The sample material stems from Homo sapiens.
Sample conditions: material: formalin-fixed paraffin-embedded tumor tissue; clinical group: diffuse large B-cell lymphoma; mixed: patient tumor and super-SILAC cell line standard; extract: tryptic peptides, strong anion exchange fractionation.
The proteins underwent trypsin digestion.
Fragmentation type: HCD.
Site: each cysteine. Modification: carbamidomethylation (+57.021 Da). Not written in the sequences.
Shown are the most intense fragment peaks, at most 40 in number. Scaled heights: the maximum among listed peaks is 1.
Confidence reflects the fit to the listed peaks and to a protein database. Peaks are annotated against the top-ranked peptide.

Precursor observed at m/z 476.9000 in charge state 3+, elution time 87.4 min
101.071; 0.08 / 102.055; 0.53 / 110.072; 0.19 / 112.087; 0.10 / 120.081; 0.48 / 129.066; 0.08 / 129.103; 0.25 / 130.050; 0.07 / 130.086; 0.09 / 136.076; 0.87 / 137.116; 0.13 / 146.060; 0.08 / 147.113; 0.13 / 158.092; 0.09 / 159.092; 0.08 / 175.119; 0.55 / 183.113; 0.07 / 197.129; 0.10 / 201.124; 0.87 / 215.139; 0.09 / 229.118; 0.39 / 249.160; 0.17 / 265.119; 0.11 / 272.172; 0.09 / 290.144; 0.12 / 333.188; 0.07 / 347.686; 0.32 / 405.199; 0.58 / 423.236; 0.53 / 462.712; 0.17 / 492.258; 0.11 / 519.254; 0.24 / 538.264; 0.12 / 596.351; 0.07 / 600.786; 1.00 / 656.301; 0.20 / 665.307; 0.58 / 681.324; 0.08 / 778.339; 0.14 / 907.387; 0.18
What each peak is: y9²⁺ = 600.786, Y immonium = 136.076, a2 = 201.124, y6²⁺ = 405.199, y10²⁺ = 665.307, y1 = 175.119, E immonium = 102.055, y3 = 423.236, F immonium = 120.081, b2 = 229.118, y5²⁺ = 347.686, y8²⁺ = 519.254, y10-H2O²⁺ = 656.301, y7-NH3 = 907.387, y7²⁺ = 462.712, y4 = 538.264, R-NH3 immonium = 112.087, y1-NH3 = 158.092
Call: VEYLDDRN[Deamidated]TFR (0.99)
Modified residues: deamidation on N8 | Mass error: +7.0 ppm | Cleavages seen: 9 of 10 | Protein match: Cellular tumor antigen p53 (TP53, P04637) | Position in protein: 203-213 | Observed mass: 1427.678 Da | Residues the ladder does not order: T9-F10